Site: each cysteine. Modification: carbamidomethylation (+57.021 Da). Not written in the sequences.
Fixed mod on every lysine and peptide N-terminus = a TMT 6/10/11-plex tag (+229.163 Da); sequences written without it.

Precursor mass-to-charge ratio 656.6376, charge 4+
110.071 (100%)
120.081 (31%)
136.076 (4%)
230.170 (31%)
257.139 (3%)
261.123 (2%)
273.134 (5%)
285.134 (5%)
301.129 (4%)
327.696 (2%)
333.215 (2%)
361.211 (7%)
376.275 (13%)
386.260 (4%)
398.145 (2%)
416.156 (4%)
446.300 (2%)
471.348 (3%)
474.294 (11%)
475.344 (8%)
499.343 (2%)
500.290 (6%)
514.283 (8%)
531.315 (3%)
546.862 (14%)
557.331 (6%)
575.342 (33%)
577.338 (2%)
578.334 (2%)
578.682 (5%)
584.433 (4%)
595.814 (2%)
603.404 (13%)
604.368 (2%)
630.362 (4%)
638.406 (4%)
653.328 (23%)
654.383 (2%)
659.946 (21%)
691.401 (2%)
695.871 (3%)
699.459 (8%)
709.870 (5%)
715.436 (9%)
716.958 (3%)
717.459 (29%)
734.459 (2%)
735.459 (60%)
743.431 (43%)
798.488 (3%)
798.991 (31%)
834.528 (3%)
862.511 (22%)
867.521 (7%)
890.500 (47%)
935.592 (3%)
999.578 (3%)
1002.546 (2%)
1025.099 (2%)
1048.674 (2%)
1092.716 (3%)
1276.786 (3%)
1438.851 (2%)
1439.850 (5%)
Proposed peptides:
* MLTPAFHYDILKPYVK, probability 0.99
Chemical formula: C118[13C]12H202N23[15N]3O28S
Precursor error: -0.1 ppm
Intensity explained: 88%
Precursor neutral mass: 2622.521 Da
Order not shown by the fragments: P4-A5
Assigned peaks: immonium H 110.07; y4 735.46; b6 890.50; b5 743.43; b3 575.34; immonium F 120.08; y9^2 798.99; cleaved tag 230.17; y8^2 717.46; b9^2 653.33; y7^2 659.95; y5^2 546.86; y6^2 603.40; y1 376.28; b2 474.29; a5 715.44; b7^2 514.28; internal DILK 699.46; y2 475.34; b1 361.21; y10^2 867.52; b3-H2O 557.33; y10^3 578.68; internal HY-CO 273.13; internal FH 285.13; b10^2 709.87; y3 638.41; internal HYD 416.16; internal ILK 584.43; immonium Y 136.08; internal HY 301.13; b12^3 630.36; y5 1092.72; internal FH-CO 257.14; internal LK 471.35; b8^2 595.81; a1 333.22; y13^2 1025.10; internal PY 261.12; a2 446.30; b4-H2O 654.38

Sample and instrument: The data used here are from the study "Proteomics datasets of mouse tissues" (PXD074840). Sample species: Mus musculus. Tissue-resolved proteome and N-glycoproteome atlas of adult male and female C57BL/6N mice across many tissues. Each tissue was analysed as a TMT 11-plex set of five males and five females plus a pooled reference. Sample details: strain: C57BL/6N; sex: male and female mixed in TMT set. Peptides were produced with trypsin as the protease. Setup: Orbitrap Exploris 240, HCD.